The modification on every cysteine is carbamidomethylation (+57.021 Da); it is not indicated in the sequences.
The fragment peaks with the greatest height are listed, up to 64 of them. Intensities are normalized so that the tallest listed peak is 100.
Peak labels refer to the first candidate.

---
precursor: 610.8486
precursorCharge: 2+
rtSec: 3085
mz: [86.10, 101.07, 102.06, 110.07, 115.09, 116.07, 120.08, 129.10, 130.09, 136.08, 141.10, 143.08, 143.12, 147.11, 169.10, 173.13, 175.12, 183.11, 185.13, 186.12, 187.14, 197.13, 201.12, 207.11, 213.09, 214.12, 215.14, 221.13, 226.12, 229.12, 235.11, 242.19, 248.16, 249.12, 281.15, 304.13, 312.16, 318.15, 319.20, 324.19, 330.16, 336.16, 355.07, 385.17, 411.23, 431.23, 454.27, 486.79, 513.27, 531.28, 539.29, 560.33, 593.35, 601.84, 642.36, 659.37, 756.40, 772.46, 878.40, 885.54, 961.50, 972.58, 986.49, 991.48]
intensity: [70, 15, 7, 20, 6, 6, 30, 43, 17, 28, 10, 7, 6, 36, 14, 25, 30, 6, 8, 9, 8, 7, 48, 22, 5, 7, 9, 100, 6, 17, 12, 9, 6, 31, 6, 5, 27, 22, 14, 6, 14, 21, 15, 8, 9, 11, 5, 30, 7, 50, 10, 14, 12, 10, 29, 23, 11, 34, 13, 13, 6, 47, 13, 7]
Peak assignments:
147.11  y(1)
248.16  y(2)
319.20  y(3)
531.28  y(5)
659.37  y(6)
772.46  y(7)
885.54  y(8)
972.58  y(9)
486.79  y(9)²⁺
560.33  y(10)²⁺
249.12  b(2)
336.16  b(3)
129.10  y(1)-H2O
130.09  y(1)-NH3
513.27  y(5)-H2O
318.15  b(3)-H2O
431.23  b(4)-H2O
221.13  a(2)
601.84  prec-H2O²⁺
173.13  internal SI-CO
183.11  internal SI-H2O
201.12  internal SI
207.11  internal FS-CO
213.09  internal PD
235.11  internal FS
242.19  internal IK
385.17  internal PDAT
454.27  internal IKPD
86.10  Imm-L/I
120.08  Imm-F
Interpretation: TFSIIKPDATK [low]; or TFSILKPDATK [low]
I/L variants: identical fragment masses.
Observed mass: 1219.683 Da

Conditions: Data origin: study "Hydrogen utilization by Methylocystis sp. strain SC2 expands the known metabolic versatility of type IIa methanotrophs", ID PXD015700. This one is from Methylocystis hydrogenophila. Recorded for this sample: strain: SC2; material: cells. Proteolysis was carried out with trypsin. Measured on Q Exactive.